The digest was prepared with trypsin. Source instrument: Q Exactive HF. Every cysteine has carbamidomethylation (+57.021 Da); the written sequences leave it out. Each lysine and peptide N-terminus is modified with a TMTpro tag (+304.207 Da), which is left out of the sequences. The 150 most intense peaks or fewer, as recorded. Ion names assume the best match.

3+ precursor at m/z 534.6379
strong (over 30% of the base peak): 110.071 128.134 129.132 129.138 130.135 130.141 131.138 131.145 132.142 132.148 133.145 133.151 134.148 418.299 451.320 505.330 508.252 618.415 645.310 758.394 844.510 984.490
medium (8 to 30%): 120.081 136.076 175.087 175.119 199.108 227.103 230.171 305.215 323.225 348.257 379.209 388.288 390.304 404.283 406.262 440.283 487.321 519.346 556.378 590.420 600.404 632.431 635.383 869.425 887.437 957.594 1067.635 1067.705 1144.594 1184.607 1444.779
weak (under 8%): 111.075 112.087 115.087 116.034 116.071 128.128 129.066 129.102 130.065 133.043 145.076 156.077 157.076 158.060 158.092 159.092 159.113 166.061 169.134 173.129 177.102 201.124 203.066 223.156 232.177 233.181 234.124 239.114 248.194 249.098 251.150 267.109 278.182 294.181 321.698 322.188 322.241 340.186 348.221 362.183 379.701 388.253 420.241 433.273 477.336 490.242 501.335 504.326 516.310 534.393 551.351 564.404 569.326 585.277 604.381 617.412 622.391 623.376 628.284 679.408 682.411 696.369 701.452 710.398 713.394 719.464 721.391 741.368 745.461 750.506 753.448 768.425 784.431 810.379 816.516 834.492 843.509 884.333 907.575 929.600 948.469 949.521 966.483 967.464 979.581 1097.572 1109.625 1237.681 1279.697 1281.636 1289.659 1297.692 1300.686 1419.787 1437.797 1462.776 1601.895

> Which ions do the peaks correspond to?
  110.07 imm(H)
  111.08 imm(H) 13C
  112.09 imm(R-NH3)
  120.08 imm(F)
  128.13 tag reporter
  128.13 tag reporter
  129.13 tag reporter
  129.14 tag reporter
  130.14 tag reporter
  130.14 tag reporter
  131.14 tag reporter
  131.15 tag reporter
  132.14 tag reporter
  132.15 tag reporter
  133.15 tag reporter
  133.15 tag reporter
  134.15 tag reporter
  158.09 y(1)-NH3
  173.13 SL-CO internal
  175.12 y(1)
  199.11 PE-CO internal
  201.12 SL internal
  223.16 IH-CO internal
  227.10 PE internal
  239.11 HE-CO internal
  249.10 HE-H2O internal
  251.15 IH internal
  267.11 HE internal
  305.22 cleaved tag
  322.19 y(2)
  340.19 LPE internal
  362.18 y(3)-NH3
  379.21 y(3)
  379.70 y(6)^2
  390.30 a(1)
  418.30 b(1)
  477.34 a(2)
  487.32 b(2)-H2O
  490.24 y(4)-H2O
  505.33 b(2)
  508.25 y(4)
  590.42 a(3)
  600.40 b(3)-H2O
  618.42 b(3)
  628.28 y(5)-NH3
  645.31 y(5)
  741.37 y(6)-NH3
  758.39 y(6)
  816.52 a(5)
  844.51 b(5)
  869.43 y(7)-H2O
  887.44 y(7)
  929.60 a(6)
  957.59 b(6)
  966.48 y(8)-H2O
  967.46 y(8)-NH3
  984.49 y(8)
  1097.57 y(9)
  1184.61 y(10)
  1601.90 precursor

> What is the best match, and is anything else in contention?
{"LSLPEIHEGFR": 0.99}